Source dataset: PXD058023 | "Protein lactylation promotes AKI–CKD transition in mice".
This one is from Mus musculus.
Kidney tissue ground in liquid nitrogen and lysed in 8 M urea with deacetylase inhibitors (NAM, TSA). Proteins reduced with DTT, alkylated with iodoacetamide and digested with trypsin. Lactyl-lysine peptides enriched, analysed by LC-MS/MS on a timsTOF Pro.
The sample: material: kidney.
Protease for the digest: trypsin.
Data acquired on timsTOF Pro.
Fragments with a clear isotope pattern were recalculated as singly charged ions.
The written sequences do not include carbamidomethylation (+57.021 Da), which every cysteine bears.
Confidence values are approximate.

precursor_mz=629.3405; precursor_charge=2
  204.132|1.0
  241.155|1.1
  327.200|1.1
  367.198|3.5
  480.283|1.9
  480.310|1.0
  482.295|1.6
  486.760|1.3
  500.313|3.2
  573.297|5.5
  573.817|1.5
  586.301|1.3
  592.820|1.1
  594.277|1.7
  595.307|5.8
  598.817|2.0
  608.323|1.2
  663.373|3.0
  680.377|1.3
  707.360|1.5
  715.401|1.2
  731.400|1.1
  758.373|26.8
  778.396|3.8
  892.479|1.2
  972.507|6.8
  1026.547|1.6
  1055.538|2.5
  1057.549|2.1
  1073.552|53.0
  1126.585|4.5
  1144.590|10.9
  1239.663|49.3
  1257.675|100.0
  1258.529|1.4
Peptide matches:
  IATK(hib)YDLYGK, high
Elemental formula: C59H92N12O18
Calculated monoisotopic mass: 1256.6653 Da
Error: +0.9 ppm
Intensity explained: 75%
Bond coverage: 8 of 9
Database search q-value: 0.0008
Stretches of unproven order: G9-K10
Assignments:
  204.132|1.0 y2
  241.155|1.1 n/a
  327.200|1.1 n/a
  367.198|3.5 y3
  480.283|1.9 y4
  480.310|1.0 n/a
  482.295|1.6 b4-H2O
  486.760|1.3 y7++
  500.313|3.2 b4
  573.297|5.5 n/a
  573.817|1.5 n/a
  586.301|1.3 n/a
  592.820|1.1 n/a
  594.277|1.7 internal TK(hib)YD
  595.307|5.8 y5
  598.817|2.0 n/a
  608.323|1.2 n/a
  663.373|3.0 b5
  680.377|1.3 n/a
  707.360|1.5 n/a
  715.401|1.2 n/a
  731.400|1.1 n/a
  758.373|26.8 y6
  778.396|3.8 b6
  892.479|1.2 n/a
  972.507|6.8 y7
  1026.547|1.6 n/a
  1055.538|2.5 y8-H2O
  1057.549|2.1 n/a
  1073.552|53.0 y8
  1126.585|4.5 y9-H2O
  1144.590|10.9 y9
  1239.663|49.3 n/a
  1257.675|100.0 precursor
  1258.529|1.4 n/a